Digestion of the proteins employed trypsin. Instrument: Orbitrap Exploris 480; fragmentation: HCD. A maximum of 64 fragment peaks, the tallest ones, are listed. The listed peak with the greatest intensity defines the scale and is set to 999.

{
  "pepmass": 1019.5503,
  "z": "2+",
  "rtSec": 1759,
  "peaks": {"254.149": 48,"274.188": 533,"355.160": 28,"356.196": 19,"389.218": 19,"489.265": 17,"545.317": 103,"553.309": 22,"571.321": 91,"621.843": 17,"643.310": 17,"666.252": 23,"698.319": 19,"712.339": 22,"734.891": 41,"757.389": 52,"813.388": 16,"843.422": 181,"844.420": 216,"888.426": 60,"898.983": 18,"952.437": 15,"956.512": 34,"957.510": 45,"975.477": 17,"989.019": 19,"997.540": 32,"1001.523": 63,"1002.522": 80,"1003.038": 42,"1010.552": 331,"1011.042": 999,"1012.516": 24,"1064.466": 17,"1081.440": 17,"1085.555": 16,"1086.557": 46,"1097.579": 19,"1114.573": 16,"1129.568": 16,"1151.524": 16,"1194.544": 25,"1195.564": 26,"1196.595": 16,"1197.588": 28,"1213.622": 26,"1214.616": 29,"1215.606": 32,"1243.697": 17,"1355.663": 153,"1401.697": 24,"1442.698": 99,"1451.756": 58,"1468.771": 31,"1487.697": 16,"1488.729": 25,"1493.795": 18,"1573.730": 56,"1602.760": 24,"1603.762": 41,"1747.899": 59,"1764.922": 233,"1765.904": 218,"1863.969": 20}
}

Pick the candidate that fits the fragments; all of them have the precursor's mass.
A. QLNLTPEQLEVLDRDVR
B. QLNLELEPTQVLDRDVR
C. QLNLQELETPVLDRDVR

Final answer: A, QLNLTPEQLEVLDRDVR. Matched b and y ions per candidate: 12 for A, 8 for B and 8 for C.

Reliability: very high
Peak annotations:
274.188: y2
355.160: internal PEQ
356.196: b3
389.218: y3
545.317: y4
621.843: y10^2+
643.310: y5-17
734.891: y12^2+
898.983: y15^2+
1001.523: y8
1002.522: y8 isotope
1010.552: precursor-18^2+
1011.042: precursor-17^2+
1097.579: y9-17
1451.756: y12-17
1468.771: y12
1493.795: b13
1747.899: b15-17
1764.922: b15
1863.969: b16
Probably mixed in: GTLYDSWQEIPGAEAAEAK (2+), giving y5 489.265, y9 843.422, y10 956.512, y11 1085.555